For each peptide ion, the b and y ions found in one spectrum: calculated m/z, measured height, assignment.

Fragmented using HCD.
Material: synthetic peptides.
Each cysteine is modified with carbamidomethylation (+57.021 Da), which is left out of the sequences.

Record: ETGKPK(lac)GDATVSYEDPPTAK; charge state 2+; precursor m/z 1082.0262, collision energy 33
  [147.113, 2] (y1)
  [218.150, 3] (y2)
  [319.198, 3] (y3)
  [416.250, 13] (y4)
  [513.303, 100] (y5)
  [628.330, 1] (y6)
  [713.383, 3] (b6)
  [885.431, 2] (b8)
  [956.468, 2] (b9)
  [1007.468, 4] (y9)
  [1057.516, 2] (b10)
  [1156.584, 2] (b11)
  [1278.621, 1] (y12)
  [1450.670, 2] (y14)
  [1650.749, 5] (b15)
  [1747.802, 4] (b16)
  [1747.839, 4] (y16)

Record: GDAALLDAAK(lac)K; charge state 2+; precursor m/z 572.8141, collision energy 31
  [147.113, 26] (y1)
  [173.056, 1] (b2)
  [244.093, 3] (b3)
  [347.229, 26] (y2)
  [418.266, 31] (y3)
  [428.214, 42] (b5)
  [541.298, 9] (b6)
  [604.330, 100] (y5)
  [717.414, 43] (y6)
  [727.362, 1] (b8)
  [798.399, 3] (b9)
  [972.572, 1] (y9)
  [998.515, 2] (b10)

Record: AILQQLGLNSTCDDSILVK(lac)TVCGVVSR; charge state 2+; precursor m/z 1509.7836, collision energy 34
  [185.128, 81] (b2)
  [262.151, 100] (y2)
  [298.213, 60] (b3)
  [517.309, 89] (y5)

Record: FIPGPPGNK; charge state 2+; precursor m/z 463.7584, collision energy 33
  [147.113, 10] (y1)
  [256.645, 35] (y5++)
  [261.156, 10] (y2)
  [261.160, 10] (b2)
  [285.156, 1] (y6++)
  [318.177, 4] (y3)
  [333.682, 94] (y7++)
  [415.230, 27] (y4)
  [415.234, 27] (b4)
  [512.283, 87] (y5)
  [512.287, 87] (b5)
  [569.304, 70] (y6)
  [666.357, 100] (y7)
  [666.361, 100] (b7)

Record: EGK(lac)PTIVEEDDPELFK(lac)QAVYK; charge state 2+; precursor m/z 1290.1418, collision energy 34
  [147.113, 12] (y1)
  [310.176, 29] (y2)
  [387.187, 100] (b3)
  [409.245, 11] (y3)
  [480.282, 21] (y4)
  [608.340, 19] (y5)
  [808.456, 32] (y6)
  [955.525, 19] (y7)
  [1068.609, 11] (y8)
  [1294.704, 72] (y10)
  [1409.731, 12] (y11)
  [1524.758, 14] (y12)
  [1782.843, 14] (y14)

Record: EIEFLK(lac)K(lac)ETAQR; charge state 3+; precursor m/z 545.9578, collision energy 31
  [175.119, 82] (y1)
  [243.134, 28] (b2)
  [303.178, 14] (y2)
  [372.177, 21] (b3)
  [374.215, 21] (y3)
  [402.714, 9] (y6++)
  [475.262, 77] (y4)
  [502.772, 20] (y7++)
  [519.245, 20] (b4)
  [559.314, 26] (y8++)
  [581.306, 2] (b8++)
  [604.305, 100] (y5)
  [632.329, 3] (b5)
  [632.848, 2] (y9++)
  [697.370, 12] (y10++)
  [804.421, 36] (y6)
  [832.445, 8] (b6)
  [1004.537, 1] (y7)
  [1117.621, 4] (y8)

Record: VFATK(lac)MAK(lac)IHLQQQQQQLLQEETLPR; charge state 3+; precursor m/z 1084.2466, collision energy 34
  [175.119, 61] (y1)
  [247.144, 100] (b2)
  [272.172, 95] (y2)
  [318.181, 28] (b3)
  [419.229, 10] (b4)
  [486.303, 33] (y4)
  [615.346, 24] (y5)
  [744.389, 42] (y6)
  [872.447, 64] (y7)
  [985.531, 95] (y8)
  [1059.059, 11] (y17++)
  [1098.615, 62] (y9)
  [1226.674, 45] (y10)
  [1316.697, 16] (y21++)
  [1354.733, 39] (y11)
  [1482.791, 22] (y12)
  [1866.967, 14] (y15)

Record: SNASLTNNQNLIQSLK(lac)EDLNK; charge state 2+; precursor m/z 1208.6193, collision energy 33
  [147.113, 76] (y1)
  [202.082, 53] (b2)
  [261.156, 59] (y2)
  [273.119, 60] (b3)
  [489.267, 79] (y4)
  [818.425, 59] (y6)
  [1018.542, 100] (y8)
  [1146.600, 81] (y9)
  [1259.684, 69] (y10)

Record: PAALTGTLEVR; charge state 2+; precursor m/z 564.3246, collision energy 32
  [169.097, 85] (b2)
  [175.119, 100] (y1)
  [240.134, 88] (b3)
  [274.187, 9] (y2)
  [353.218, 24] (b4)
  [480.280, 1] (y9++)
  [511.287, 2] (b6)
  [516.314, 5] (y4)
  [674.383, 64] (y6)
  [775.431, 72] (y7)
  [854.462, 10] (b9)
  [888.515, 22] (y8)
  [959.552, 53] (y9)
  [1030.589, 32] (y10)

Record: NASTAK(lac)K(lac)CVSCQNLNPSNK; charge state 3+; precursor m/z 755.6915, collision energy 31
  [131.081, 2] (y2++)
  [147.113, 9] (y1)
  [186.087, 29] (b2)
  [261.156, 14] (y2)
  [273.119, 7] (b3)
  [323.164, 1] (b6++)
  [348.188, 12] (y3)
  [374.167, 2] (b4)
  [423.222, 5] (b7++)
  [445.204, 4] (b5)
  [445.241, 100] (y4)
  [457.738, 12] (y8++)
  [559.283, 30] (y5)
  [581.269, 1] (y10++)
  [630.804, 1] (y11++)
  [645.320, 9] (b6)
  [672.367, 12] (y6)
  [710.819, 1] (y12++)
  [786.410, 17] (y7)
  [845.436, 7] (b7)
  [910.917, 3] (b15++)
  [910.935, 3] (y14++)
  [914.469, 18] (y8)
  [959.443, 3] (b16++)
  [996.977, 1] (y16++)
  [1076.012, 2] (y18++)
  [1161.532, 1] (y10)

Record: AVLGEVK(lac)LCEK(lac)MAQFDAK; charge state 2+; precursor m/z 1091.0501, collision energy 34
  [147.113, 42] (y1)
  [171.113, 88] (b2)
  [218.150, 56] (y2)
  [284.197, 27] (b3)
  [333.177, 38] (y3)
  [341.218, 26] (b4)
  [470.261, 53] (b5)
  [480.245, 77] (y4)
  [569.329, 21] (b6)
  [608.304, 35] (y5)
  [679.341, 100] (y6)
  [769.445, 15] (b7)
  [810.381, 47] (y7)
  [1010.498, 46] (y8)
  [1139.540, 27] (y9)

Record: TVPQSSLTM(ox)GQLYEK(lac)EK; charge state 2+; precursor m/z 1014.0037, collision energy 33
  [147.113, 31] (y1)
  [201.123, 71] (b2)
  [276.155, 34] (y2)
  [476.271, 73] (y3)
  [513.267, 30] (b5)
  [605.314, 67] (y4)
  [657.816, 12] (y10++)
  [768.377, 97] (y5)
  [881.461, 48] (y6)
  [913.946, 83] (y15++)
  [1009.520, 18] (y7)
  [1066.542, 100] (y8)
  [1213.577, 31] (y9)
  [1314.625, 57] (y10)
  [1427.709, 15] (y11)
  [1514.741, 22] (y12)
  [1601.773, 41] (y13)